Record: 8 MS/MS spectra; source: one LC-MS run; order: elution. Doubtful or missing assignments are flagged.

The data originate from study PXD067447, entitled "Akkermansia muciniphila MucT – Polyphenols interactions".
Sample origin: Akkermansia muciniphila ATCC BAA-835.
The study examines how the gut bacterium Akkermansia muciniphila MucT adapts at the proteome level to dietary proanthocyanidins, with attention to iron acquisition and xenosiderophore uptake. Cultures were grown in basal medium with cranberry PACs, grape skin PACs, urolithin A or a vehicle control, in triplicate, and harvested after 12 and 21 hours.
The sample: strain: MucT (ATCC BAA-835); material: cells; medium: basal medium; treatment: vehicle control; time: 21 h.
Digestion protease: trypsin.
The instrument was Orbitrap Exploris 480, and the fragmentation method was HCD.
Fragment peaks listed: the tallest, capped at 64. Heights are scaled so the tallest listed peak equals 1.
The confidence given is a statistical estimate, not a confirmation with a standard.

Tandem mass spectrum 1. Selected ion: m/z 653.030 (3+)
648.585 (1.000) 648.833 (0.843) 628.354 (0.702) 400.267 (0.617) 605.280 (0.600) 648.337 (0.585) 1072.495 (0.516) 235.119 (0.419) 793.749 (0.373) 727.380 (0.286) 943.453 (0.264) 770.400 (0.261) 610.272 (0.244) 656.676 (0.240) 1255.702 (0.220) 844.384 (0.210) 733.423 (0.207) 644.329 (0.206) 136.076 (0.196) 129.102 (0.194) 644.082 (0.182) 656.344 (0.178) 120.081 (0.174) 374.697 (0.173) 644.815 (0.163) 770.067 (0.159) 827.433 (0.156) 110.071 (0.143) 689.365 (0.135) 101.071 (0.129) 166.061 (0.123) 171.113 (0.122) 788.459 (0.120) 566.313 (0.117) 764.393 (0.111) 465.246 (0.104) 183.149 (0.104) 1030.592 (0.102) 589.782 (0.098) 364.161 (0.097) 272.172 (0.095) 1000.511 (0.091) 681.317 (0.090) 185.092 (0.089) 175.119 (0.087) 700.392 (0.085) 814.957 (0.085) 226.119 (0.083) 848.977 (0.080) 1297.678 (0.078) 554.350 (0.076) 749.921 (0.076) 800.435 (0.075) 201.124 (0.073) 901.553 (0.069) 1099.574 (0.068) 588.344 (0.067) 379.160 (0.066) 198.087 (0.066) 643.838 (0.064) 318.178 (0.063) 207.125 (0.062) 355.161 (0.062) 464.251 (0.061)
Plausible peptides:
- IGSAYPLPQELSIEVKGR (confidence 0.99)
Calculated mass: 1956.0680 Da
Protein: Cell shape-determining protein MreB (mreB, B2UP08)
Annotated peaks: 175.119 is y1, 588.344 is y5, 788.459 is y7, 901.553 is y8, 1030.592 is y9, 1255.702 is y11, 628.354 is y11++, 733.423 is y13++, 814.957 is y14++, 171.113 is b2, 101.071 is imm. Q, 136.076 is imm. Y

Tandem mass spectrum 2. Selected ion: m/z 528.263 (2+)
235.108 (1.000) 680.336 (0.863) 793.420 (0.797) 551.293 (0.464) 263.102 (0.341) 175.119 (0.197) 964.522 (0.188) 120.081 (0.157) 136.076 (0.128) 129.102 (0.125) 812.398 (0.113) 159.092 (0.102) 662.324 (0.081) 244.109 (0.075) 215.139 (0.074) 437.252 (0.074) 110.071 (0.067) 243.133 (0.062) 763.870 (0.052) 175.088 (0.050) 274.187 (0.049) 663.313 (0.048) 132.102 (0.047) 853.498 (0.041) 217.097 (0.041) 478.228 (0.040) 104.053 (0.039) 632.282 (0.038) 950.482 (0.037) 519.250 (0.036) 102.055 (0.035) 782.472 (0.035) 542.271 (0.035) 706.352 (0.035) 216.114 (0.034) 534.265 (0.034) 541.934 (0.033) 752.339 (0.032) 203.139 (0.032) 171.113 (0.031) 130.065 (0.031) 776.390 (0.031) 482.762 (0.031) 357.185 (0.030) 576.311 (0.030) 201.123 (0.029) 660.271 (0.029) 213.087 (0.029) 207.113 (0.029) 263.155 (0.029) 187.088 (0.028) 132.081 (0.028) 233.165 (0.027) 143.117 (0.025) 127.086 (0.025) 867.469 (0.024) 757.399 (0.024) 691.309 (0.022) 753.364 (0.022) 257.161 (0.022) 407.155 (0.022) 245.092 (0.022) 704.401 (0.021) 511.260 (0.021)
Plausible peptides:
- DFLENYVR (confidence 0.99)
Calculated mass: 1054.5084 Da
Protein: 3-deoxy-manno-octulosonate cytidylyltransferase (kdsB, B2ULW9)
Annotated peaks: 175.119 is y1, 274.187 is y2, 437.252 is y3, 551.293 is y4, 680.336 is y5, 793.420 is y6, 263.102 is b2, 257.161 is y2-NH3, 534.265 is y4-NH3, 662.324 is y5-H2O, 663.313 is y5-NH3, 776.390 is y6-NH3, 245.092 is b2-H2O, 235.108 is a2, 215.139 is LE-CO internal, 243.133 is LE internal, 407.155 is ENY internal, 102.055 is imm. E, 120.081 is imm. F, 136.076 is imm. Y

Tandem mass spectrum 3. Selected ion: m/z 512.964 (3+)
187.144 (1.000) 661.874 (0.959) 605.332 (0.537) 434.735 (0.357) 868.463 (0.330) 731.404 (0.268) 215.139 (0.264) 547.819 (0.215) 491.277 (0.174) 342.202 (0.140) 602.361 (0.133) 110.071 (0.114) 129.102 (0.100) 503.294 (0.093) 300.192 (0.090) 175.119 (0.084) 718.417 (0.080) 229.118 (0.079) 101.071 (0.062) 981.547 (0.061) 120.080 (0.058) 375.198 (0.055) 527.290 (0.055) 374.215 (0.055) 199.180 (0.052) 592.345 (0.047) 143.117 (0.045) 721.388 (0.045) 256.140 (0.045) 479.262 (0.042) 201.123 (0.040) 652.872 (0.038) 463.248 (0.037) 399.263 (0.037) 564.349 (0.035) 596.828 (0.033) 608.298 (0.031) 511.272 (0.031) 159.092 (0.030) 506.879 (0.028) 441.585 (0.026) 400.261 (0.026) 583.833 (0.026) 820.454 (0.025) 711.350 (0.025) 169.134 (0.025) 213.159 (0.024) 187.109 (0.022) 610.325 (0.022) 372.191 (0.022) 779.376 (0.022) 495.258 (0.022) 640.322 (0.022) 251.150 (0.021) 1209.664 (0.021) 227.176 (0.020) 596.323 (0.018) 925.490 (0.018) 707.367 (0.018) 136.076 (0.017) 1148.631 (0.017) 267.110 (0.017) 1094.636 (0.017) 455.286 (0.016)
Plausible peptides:
- TLIDLLHEVKAER (confidence 0.99)
Calculated mass: 1535.8671 Da
Protein: Uncharacterized protein (Amuc_0536, B2UP04)
Annotated peaks: 175.119 is y1, 375.198 is y3, 503.294 is y4, 602.361 is y5, 731.404 is y6, 868.463 is y7, 434.735 is y7++, 981.547 is y8, 491.277 is y8++, 1094.636 is y9, 547.819 is y9++, 1209.664 is y10, 605.332 is y10++, 661.874 is y11++, 441.585 is y11+++, 718.417 is y12++, 215.139 is b2, 596.323 is y10-H2O++, 652.872 is y11-H2O++, 187.144 is a2, 199.180 is LI-CO internal, 201.123 is ID-CO internal, 227.176 is LI internal, 229.118 is ID internal, 251.150 is LH internal, 267.110 is HE internal, 342.202 is LID internal, 455.286 is LIDL internal, 479.262 is DLLH internal, 110.071 is imm. H

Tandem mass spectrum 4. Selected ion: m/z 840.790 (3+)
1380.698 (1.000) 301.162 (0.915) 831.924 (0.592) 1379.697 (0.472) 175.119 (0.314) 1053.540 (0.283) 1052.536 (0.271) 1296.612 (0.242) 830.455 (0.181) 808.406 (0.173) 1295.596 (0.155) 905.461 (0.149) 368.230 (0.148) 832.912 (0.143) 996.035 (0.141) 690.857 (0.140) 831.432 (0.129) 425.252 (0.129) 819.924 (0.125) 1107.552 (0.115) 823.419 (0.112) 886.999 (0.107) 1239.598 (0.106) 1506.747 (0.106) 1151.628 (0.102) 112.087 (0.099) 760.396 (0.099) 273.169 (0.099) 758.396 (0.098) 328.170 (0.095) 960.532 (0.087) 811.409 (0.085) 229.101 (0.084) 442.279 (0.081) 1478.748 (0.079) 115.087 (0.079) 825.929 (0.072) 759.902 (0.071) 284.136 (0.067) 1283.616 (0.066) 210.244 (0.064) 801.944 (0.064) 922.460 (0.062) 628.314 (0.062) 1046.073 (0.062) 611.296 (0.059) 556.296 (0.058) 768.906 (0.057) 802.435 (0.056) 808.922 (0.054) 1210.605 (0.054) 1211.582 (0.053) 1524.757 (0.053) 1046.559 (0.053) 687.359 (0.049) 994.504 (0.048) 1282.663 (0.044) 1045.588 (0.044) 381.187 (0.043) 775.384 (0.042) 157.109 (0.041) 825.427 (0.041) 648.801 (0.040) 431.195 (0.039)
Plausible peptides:
- LGMEVAFLGPGSLVPRTEHSGIPR (confidence 0.90)
Calculated mass: 2519.3319 Da
Protein: Aspartate carbamoyltransferase catalytic subunit (pyrB, B2ULR3)
Annotated peaks: 175.119 is y1, 442.279 is y4, 801.944 is y15++, 830.455 is y16++, 886.999 is y17++, 960.532 is y18++, 996.035 is y19++, 1045.588 is y20++, 431.195 is b4, 157.109 is y1-H2O, 368.230 is y3-NH3, 425.252 is y4-NH3, 112.087 is imm. R-NH3

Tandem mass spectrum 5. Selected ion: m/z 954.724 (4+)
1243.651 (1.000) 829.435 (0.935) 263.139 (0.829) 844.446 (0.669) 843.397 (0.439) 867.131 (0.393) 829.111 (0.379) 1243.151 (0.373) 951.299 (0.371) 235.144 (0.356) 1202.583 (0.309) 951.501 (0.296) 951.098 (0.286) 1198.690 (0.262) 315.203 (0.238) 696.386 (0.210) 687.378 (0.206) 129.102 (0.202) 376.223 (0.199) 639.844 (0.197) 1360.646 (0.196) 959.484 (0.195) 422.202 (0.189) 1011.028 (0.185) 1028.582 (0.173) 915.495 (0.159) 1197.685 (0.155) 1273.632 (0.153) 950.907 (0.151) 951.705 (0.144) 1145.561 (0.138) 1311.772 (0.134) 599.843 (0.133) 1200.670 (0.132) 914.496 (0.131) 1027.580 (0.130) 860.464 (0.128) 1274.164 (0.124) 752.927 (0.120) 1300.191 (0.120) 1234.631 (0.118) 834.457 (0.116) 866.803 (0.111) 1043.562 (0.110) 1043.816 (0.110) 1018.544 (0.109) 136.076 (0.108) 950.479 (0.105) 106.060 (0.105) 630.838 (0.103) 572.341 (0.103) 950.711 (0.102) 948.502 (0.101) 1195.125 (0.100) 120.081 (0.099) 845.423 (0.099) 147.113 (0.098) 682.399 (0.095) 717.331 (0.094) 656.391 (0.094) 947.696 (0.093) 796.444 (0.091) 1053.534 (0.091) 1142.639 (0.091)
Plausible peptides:
- DVDNALHEVIQTWGHKTPEEAAAYVADMKQHRR (confidence 0.60)
Annotated peaks: 950.479 is p-NH3++++, 136.076 is imm. Y
Probably mixed in: VYLPSGKDAEGNMSVLGILNLDKEPAK (3+, m/z 953.51): 147.113 is y1, 263.139 is b2, 315.203 is y3, 376.223 is b3, 572.341 is y5, 914.496 is y8, 1027.580 is y9, 1197.685 is y11

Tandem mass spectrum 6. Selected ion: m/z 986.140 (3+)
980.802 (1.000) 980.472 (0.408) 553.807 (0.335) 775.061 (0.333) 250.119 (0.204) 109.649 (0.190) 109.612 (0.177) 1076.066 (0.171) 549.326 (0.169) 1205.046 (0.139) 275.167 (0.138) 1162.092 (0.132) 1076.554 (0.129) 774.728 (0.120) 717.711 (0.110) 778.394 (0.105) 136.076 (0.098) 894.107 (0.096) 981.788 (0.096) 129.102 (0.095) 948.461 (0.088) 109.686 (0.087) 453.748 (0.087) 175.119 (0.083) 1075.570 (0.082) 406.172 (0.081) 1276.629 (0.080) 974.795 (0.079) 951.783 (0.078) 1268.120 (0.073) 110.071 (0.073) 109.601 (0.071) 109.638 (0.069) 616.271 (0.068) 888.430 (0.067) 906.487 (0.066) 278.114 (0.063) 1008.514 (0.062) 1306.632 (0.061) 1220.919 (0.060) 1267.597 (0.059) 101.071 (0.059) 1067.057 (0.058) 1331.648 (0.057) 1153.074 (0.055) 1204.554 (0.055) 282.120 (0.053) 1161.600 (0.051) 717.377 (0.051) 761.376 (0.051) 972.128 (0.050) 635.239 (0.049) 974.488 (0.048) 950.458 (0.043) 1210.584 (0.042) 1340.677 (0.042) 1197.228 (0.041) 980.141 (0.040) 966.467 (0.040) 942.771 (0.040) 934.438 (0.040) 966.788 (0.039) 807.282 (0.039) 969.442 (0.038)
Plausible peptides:
- NYQNDGDSVYRLFYDTVKGGDFRAR (confidence 0.90)
Calculated mass: 2955.3900 Da
Protein: succinate dehydrogenase (Amuc_0985, B2UQS9)
Annotated peaks: 175.119 is y1, 549.326 is y4, 275.167 is y4++, 778.394 is y7, 906.487 is y8, 453.748 is y8++, 553.807 is y10++, 1075.570 is y18++, 1161.600 is y20++, 278.114 is b2, 406.172 is b3, 635.239 is b5, 807.282 is b7, 1204.554 is b21++, 761.376 is y7-NH3, 1067.057 is y18-NH3++, 1153.074 is y20-NH3++, 1210.584 is y21-NH3++, 1267.597 is y22-NH3++, 1331.648 is y23-NH3++, 250.119 is a2, 980.141 is p-H2O+++, 980.472 is p-NH3+++, 101.071 is imm. Q, 136.076 is imm. Y, 980.802 is p-NH3+++ iso1, 1076.066 is y18++ iso1, 1162.092 is y20++ iso1, 1205.046 is b21++ iso1

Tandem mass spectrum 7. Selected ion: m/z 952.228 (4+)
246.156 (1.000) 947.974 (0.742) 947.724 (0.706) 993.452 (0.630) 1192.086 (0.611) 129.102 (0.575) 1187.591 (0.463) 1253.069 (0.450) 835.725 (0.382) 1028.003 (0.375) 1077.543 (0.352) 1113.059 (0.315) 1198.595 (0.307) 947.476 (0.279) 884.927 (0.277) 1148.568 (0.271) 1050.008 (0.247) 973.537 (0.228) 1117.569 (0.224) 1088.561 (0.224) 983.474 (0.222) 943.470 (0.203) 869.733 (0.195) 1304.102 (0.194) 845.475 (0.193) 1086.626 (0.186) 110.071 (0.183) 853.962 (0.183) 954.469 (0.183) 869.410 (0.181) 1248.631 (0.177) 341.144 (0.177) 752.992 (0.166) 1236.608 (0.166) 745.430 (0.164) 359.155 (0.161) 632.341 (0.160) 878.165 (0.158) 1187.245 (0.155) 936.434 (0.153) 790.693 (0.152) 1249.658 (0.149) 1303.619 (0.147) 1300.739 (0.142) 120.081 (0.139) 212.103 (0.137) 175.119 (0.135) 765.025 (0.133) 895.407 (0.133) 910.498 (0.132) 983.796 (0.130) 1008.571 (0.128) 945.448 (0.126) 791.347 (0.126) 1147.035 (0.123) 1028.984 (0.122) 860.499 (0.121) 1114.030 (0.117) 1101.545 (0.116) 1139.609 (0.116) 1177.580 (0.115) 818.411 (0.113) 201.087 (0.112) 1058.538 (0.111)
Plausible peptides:
- KFNLEIIDILTPDGHVNCPEVPKLHGM[Oxidation]DRFDAR (confidence 0.90)
Calculated mass: 3804.9080 Da
Protein: Valine--tRNA ligase (valS, A0A2N8HFS4)
Annotated peaks: 175.119 is y1, 246.156 is y2, 1304.102 is y23++, 869.733 is y23+++, 983.474 is y26+++, 1177.580 is y31+++, 632.341 is b5, 745.430 is b6, 973.537 is b8, 1086.626 is b9, 1300.739 is b11, 853.962 is b15++, 1187.591 is b31+++, 947.724 is p-H2O++++, 947.974 is p-NH3++++, 110.071 is imm. H, 120.081 is imm. F

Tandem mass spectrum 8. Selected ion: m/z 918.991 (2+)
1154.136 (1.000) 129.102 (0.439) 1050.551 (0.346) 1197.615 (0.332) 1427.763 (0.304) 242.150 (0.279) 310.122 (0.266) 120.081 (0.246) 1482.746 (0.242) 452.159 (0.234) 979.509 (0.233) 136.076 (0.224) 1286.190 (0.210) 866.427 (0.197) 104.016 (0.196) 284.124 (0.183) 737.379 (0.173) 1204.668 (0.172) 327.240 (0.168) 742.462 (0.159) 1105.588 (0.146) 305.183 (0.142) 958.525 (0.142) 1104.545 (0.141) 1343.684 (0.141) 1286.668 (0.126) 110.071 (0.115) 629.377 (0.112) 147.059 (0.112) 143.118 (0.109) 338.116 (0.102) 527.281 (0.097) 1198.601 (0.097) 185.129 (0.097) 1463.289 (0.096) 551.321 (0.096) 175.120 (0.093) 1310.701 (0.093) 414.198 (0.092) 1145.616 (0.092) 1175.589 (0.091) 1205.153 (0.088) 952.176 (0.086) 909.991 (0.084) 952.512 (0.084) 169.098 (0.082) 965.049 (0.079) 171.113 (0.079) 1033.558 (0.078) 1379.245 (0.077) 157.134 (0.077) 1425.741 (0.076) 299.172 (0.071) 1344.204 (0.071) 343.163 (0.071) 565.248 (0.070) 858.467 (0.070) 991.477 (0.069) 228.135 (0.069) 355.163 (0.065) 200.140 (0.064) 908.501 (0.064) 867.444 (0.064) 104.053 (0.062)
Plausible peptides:
- IAGIGDLFAIEGEFVTGK (confidence 0.99)
Calculated mass: 1835.9669 Da
Protein: Aminoglycoside phosphotransferase (Amuc_0729, B2UQ31)
Annotated peaks: 305.183 is y3, 551.321 is y5, 737.379 is y7, 866.427 is y8, 979.509 is y9, 1050.551 is y10, 1197.615 is y11, 1310.701 is y12, 1425.741 is y13, 1482.746 is y14, 185.129 is b2, 242.150 is b3, 527.281 is b6, 858.467 is b9, 1286.668 is b13, 129.102 is y1-H2O, 157.134 is a2, 909.991 is p-H2O++, 228.135 is GIG internal, 299.172 is AGIG internal, 343.163 is GIGD internal, 120.081 is imm. F